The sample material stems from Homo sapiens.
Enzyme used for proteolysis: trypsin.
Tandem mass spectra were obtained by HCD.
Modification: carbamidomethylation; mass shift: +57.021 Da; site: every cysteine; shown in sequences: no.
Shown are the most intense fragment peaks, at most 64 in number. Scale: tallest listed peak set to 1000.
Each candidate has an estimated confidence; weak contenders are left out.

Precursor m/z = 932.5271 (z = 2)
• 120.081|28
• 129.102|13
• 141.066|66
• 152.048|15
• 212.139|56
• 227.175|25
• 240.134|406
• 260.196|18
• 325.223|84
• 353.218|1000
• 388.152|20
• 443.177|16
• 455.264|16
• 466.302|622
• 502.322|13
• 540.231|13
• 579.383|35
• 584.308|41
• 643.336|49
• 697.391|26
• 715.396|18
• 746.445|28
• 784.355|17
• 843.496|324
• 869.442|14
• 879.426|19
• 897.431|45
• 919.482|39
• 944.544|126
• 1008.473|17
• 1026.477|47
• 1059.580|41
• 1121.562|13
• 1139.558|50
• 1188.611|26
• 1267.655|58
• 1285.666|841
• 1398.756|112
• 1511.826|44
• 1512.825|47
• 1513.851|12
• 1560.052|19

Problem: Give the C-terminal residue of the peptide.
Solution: K = lysine.

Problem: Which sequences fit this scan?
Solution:
1. (+43.01)-PVILLPEDTPPFLELK: high

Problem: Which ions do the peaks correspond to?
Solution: immonium F 120.081; y1-H2O 129.102; b1 141.066; a2 212.139; internal-IL 227.175; b2 240.134; y2 260.196; a3 325.223; b3 353.218; internal-PEDT 443.177; internal-PPFL 455.264; b4 466.302; y4 502.322; internal-PEDTP 540.231; b5 579.383; internal-PPFLE 584.308; y11 2+ 643.336; internal-PPFLEL 697.391; y6 746.445; y7 843.496; y8 944.544; y10 1188.611; y11-H2O 1267.655; y11 1285.666; y12 1398.756; y13 1511.826; y13 13C 1512.825

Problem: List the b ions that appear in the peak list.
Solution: b1, b2, b3, b4 and b5.

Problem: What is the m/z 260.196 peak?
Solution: That peak, m/z 260.196, is y2: the last 2 residues (LK), charge 1+.